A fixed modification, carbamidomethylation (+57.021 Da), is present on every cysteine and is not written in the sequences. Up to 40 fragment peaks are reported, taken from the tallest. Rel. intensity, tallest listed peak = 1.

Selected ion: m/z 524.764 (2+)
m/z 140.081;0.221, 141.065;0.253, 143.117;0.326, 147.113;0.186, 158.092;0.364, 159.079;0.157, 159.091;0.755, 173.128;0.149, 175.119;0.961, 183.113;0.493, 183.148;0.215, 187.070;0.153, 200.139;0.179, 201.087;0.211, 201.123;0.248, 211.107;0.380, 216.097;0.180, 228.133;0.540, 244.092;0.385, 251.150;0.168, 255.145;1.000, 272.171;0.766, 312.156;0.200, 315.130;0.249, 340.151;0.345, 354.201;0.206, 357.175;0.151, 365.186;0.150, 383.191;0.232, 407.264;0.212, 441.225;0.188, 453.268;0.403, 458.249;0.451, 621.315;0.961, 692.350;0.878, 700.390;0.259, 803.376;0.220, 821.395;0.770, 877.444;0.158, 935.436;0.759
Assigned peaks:
175.12: y1
272.17: y2
458.25: y3
621.32: y4
692.35: y5
821.40: y6
935.44: y7
228.13: b2
357.18: b3
158.09: y1-NH3
255.15: y2-NH3
441.23: y3-NH3
803.38: y6-H2O
211.11: b2-NH3
340.15: b3-NH3
200.14: a2
201.09: internal EA
216.10: internal NE-CO
244.09: internal NE
315.13: internal NEA
159.09: imm(W)
Putative IDs: {"LNEAYWPR": "high"}
Modified residues: none
Formula: C49H69N13O13
Calculated mass: 1047.5138 Da
Share of listed intensity explained: 71%
Measured neutral mass: 1047.513 Da

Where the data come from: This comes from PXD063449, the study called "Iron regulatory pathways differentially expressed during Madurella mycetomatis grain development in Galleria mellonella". Organism(s): Madurella mycetomatis. Conditions of this sample: strain: MM55; material: mycelia; treatment: iron limitation; time: 7 days; medium: iron-deplete yeast nitrogen base with glucose and glutamine, pH 6.5; extract: SDS lysate, FASP tryptic digest. The peptides result from digestion with trypsin. Instrument used: Q Exactive. Fragmentation used: HCD.